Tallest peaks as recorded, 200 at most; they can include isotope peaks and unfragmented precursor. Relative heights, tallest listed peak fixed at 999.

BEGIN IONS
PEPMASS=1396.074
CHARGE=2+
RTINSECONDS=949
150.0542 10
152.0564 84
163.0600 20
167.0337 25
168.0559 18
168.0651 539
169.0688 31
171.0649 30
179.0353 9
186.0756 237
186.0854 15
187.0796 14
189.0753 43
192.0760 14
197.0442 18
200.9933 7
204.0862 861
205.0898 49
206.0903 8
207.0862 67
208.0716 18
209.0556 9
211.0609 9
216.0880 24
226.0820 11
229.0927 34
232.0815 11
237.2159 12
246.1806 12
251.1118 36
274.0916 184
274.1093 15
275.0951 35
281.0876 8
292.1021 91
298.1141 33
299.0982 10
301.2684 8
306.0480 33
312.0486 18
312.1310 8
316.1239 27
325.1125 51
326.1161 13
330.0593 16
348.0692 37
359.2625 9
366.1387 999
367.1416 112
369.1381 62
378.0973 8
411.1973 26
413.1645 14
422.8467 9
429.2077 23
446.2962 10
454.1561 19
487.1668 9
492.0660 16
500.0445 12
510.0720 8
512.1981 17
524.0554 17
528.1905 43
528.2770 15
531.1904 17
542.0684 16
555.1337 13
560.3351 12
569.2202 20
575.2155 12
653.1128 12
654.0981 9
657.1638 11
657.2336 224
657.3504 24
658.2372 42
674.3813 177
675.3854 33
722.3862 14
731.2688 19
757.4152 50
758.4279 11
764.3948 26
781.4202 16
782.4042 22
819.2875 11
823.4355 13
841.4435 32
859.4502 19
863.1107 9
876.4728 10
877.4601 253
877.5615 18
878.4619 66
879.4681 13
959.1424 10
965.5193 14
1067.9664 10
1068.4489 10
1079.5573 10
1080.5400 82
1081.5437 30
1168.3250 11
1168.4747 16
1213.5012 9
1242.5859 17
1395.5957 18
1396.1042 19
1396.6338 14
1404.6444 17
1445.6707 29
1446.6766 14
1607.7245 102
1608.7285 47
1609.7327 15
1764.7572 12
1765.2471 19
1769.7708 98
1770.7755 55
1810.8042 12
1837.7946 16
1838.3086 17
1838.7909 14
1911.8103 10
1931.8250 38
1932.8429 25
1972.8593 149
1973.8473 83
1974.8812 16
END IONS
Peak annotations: {"246.1806": "y2", "560.3351": "y5", "229.0927": "b3", "429.2077": "b5", "528.2770": "b6", "411.1973": "b5-H2O", "168.0651": "ox HexNAc-2H2O", "186.0756": "ox HexNAc-H2O", "204.0862": "ox HexNAc", "274.0916": "ox NeuAc-H2O", "292.1021": "ox NeuAc", "366.1387": "ox HexHexNAc", "528.1905": "ox Hex2HexNAc", "657.2336": "ox HexHexNAcNeuAc", "674.3813": "Y0", "877.4601": "Y1", "1080.5400": "Y2", "1242.5859": "Y3", "1404.6444": "Y4", "169.0688": "ox HexNAc-2H2O isotope", "187.0796": "ox HexNAc-H2O isotope", "205.0898": "ox HexNAc isotope", "275.0951": "ox NeuAc-H2O isotope", "367.1416": "ox HexHexNAc isotope", "658.2372": "ox HexHexNAcNeuAc isotope", "675.3854": "Y0 isotope", "878.4619": "Y1 isotope", "879.4681": "Y1 2nd isotope", "1081.5437": "Y2 isotope"}
Possible sequences:
1. GGNLSVK with an N-glycan of about 2117 Da, composition not settled: 90%
Precursor neutral mass: 2790.133 Da

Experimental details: Enzyme used for proteolysis: trypsin. Fragmentation used: HCD.